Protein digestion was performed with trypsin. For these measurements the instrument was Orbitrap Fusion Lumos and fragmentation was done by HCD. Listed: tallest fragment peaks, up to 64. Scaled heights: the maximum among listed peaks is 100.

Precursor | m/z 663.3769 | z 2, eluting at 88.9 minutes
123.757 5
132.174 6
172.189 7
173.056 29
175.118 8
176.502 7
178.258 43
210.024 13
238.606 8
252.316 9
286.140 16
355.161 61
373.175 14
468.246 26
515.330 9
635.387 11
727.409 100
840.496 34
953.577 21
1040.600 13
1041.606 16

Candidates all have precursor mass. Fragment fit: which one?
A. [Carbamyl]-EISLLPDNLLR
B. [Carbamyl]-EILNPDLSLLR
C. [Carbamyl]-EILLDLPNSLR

Answer: A
b and y ions matched in the spectrum: 9 for A, 4 for B and 4 for C.

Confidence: 90%
Identified fragments:
b1: 173.06
y1: 175.12
b2: 286.14
b3-H2O: 355.16
b3: 373.18
b4-H2O: 468.25
y4: 515.33
y6: 727.41
y7: 840.50
y8: 953.58
y9: 1040.60
y9+i: 1041.61